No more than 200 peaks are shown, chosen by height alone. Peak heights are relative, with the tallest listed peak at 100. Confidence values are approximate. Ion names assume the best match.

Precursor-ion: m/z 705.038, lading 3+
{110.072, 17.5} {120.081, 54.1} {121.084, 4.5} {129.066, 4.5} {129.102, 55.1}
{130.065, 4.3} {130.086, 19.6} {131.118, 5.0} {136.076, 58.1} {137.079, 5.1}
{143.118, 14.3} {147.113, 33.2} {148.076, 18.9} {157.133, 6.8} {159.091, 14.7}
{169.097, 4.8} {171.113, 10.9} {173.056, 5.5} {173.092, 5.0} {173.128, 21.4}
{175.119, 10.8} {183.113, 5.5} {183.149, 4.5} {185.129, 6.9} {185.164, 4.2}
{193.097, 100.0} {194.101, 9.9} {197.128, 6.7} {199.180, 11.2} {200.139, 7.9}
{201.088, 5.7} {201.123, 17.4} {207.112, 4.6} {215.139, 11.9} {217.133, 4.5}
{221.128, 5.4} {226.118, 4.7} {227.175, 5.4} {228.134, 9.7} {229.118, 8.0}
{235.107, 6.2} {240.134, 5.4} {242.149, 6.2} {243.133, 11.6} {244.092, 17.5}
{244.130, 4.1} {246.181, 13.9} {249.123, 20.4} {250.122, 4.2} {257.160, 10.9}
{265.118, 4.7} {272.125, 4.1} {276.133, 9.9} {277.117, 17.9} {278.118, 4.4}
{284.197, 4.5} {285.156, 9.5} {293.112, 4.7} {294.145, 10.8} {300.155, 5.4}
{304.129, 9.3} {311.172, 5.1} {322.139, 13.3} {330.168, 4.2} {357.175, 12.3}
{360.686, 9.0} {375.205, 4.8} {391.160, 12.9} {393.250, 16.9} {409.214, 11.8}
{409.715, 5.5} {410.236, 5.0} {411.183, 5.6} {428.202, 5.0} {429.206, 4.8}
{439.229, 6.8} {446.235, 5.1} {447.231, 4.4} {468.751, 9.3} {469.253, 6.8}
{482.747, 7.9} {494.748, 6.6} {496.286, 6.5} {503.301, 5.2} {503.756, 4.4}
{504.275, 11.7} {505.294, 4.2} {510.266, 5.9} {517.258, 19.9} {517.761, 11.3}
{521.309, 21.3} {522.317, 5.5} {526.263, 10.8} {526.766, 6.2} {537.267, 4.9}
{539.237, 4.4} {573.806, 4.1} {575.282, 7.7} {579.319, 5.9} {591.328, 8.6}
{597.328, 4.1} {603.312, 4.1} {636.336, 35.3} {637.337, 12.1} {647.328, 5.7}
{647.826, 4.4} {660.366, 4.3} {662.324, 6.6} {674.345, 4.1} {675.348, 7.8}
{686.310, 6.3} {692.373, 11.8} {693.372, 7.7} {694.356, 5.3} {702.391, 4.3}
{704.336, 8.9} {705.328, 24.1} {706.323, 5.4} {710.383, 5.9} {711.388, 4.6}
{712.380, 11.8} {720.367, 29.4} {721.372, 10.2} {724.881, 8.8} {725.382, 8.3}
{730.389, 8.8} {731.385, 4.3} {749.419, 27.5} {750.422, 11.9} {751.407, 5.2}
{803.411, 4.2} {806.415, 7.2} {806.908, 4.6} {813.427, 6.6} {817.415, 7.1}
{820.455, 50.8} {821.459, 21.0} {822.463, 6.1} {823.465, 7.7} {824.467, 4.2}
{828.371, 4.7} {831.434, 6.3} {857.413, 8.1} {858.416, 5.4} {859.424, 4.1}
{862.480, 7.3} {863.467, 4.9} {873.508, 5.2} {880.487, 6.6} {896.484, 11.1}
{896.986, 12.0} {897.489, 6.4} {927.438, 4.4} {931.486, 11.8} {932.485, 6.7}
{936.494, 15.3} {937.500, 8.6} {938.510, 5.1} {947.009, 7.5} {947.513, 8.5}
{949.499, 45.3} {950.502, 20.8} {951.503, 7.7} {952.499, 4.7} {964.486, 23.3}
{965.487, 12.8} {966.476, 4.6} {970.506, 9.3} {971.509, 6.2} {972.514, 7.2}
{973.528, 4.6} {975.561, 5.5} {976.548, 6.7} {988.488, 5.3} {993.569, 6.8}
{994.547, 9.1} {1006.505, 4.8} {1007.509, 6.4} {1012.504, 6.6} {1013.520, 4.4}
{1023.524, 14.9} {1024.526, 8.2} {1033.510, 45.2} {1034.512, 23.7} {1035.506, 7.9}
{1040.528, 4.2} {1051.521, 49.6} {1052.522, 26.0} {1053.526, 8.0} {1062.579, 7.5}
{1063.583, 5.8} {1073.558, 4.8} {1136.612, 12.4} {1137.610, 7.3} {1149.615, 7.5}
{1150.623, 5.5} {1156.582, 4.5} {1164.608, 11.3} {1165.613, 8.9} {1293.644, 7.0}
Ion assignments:
120.08,immonium F
121.08,immonium F isotope
129.10,y1-H2O
130.09,y1-NH3
136.08,immonium Y
137.08,immonium Y isotope
147.11,y1
157.13,internal AL-CO
173.09,internal EA-CO
173.13,internal SI-CO
183.11,internal SI-H2O
185.13,internal AL
193.10,a1
194.10,a1 isotope
197.13,y3++
201.09,internal EA
201.12,internal SI
207.11,internal FS-CO
215.14,internal TL
229.12,internal LD
235.11,internal FS
243.13,internal IE
244.09,internal DQ
246.18,y2
276.13,internal QF
294.15,a2
300.16,internal ALD
304.13,b2-H2O
322.14,b2
330.17,internal SIE
357.18,internal LDQ
360.69,b5++
375.21,internal QFV
391.16,internal DQF
393.25,y3
409.21,b6++
409.72,b6++ isotope
482.75,b7++
496.29,internal LREP
503.30,y4-H2O
517.26,b8-H2O++
517.76,b8-H2O++ isotope
521.31,y4
522.32,y4 isotope
526.26,b8++
526.77,b8++ isotope
573.81,b9-H2O++
591.33,b4
636.34,y5
637.34,y5 isotope
647.33,b10++
647.83,b10++ isotope
692.37,a5
693.37,a5 isotope
720.37,b5
721.37,b5 isotope
730.39,b12-H2O++
749.42,y6
750.42,y6 isotope
817.42,b6
820.46,y7
821.46,y7 isotope
822.46,y7 2nd isotope
831.43,y14-NH3++
896.48,y15++
896.99,y15++ isotope
897.49,y15++ 2nd isotope
931.49,y8-H2O
932.49,y8-H2O isotope
936.49,a7
937.50,a7 isotope
938.51,a7 2nd isotope
947.01,y16++
947.51,y16++ isotope
949.50,y8
950.50,y8 isotope
951.50,y8 2nd isotope
952.50,y8 3rd isotope
964.49,b7
965.49,b7 isotope
1023.52,a8
1024.53,a8 isotope
1033.51,b8-H2O
1034.51,b8-H2O isotope
1035.51,b8-H2O 2nd isotope
1051.52,b8
1052.52,b8 isotope
1053.53,b8 2nd isotope
1062.58,y9
1063.58,y9 isotope
1136.61,a9
1137.61,a9 isotope
1149.62,y10
1150.62,y10 isotope
1164.61,b9
1165.61,b9 isotope
1293.64,b10
Match: (cam)-YTLREPFSIEALDQFVK
ID confidence: 0.80

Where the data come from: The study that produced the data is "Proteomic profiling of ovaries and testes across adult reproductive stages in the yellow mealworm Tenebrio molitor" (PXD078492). The sample was taken from Tenebrio molitor. Conditions of this sample: material: ovary; time: 1 days post-eclosion. The digest was prepared with trypsin. Note that the data were acquired on Q Exactive HF with HCD fragmentation.